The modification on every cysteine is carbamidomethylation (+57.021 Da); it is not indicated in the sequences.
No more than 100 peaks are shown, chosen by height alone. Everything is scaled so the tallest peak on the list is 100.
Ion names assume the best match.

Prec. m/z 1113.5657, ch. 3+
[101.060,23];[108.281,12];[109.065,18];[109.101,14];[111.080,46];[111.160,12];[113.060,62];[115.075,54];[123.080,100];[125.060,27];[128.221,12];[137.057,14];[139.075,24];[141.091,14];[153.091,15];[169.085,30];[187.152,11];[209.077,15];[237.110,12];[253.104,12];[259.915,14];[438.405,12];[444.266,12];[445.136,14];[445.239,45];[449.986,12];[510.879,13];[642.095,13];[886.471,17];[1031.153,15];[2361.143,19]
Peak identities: y7²⁺ at 445.24
Candidate: LPIWLCNINGNYSILFCTNRQLLSDWK
Chance of being right: 0.60
Observed mass: 3337.675 Da

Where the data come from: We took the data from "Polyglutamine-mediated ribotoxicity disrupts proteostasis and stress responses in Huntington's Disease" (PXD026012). Organisms in this study: Homo sapiens and Mus musculus. Sample details: method: HCD, Orbitrap MS/MS peak list (MaxQuant). The proteins were cleaved with trypsin. The peak lists were processed by MaxQuant, which moves fragments of known charge to their 1+ m/z.